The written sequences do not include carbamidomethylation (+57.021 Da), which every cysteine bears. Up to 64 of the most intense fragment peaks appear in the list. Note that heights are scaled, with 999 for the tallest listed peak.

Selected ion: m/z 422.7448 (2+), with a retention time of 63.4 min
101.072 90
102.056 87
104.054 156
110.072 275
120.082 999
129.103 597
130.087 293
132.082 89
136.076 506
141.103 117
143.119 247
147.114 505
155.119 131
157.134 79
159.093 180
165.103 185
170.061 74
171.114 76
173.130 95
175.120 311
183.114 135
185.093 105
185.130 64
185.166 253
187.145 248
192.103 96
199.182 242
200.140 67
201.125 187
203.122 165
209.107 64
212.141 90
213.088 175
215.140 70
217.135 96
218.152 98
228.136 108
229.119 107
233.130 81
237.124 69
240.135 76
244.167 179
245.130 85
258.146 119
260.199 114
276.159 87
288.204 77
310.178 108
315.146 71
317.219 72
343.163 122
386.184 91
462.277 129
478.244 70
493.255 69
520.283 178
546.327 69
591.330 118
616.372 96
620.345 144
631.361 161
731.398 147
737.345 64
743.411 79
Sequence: LDLNLEK
Confidence: 0.75
Measured neutral mass: 843.475 Da
Fragment ions:
101.072 90 ?
102.056 87 imm. E
104.054 156 ?
110.072 275 ?
120.082 999 ?
129.103 597 y1-H2O
130.087 293 y1-NH3
132.082 89 ?
136.076 506 ?
141.103 117 ?
143.119 247 ?
147.114 505 y1
155.119 131 ?
157.134 79 ?
159.093 180 ?
165.103 185 ?
170.061 74 ?
171.114 76 ?
173.130 95 ?
175.120 311 ?
183.114 135 ?
185.093 105 ?
185.130 64 ?
185.166 253 ?
187.145 248 ?
192.103 96 ?
199.182 242 ?
200.140 67 ?
201.125 187 a2
203.122 165 ?
209.107 64 ?
212.141 90 ?
213.088 175 ?
215.140 70 ?
217.135 96 ?
218.152 98 ?
228.136 108 ?
229.119 107 b2
233.130 81 ?
237.124 69 ?
240.135 76 ?
244.167 179 ?
245.130 85 ?
258.146 119 y2-H2O
260.199 114 ?
276.159 87 y2
288.204 77 ?
310.178 108 ?
315.146 71 ?
317.219 72 ?
343.163 122 ?
386.184 91 ?
462.277 129 ?
478.244 70 ?
493.255 69 ?
520.283 178 ?
546.327 69 ?
591.330 118 ?
616.372 96 y5
620.345 144 ?
631.361 161 ?
731.398 147 y6
737.345 64 ?
743.411 79 ?

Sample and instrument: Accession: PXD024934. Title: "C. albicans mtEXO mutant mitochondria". The sample originates from Candida albicans. Recorded for this sample: material: isolated mitochondria; extract: FASP trypsin digest. Proteins were digested with trypsin. Acquisition: HCD on LTQ Orbitrap Elite.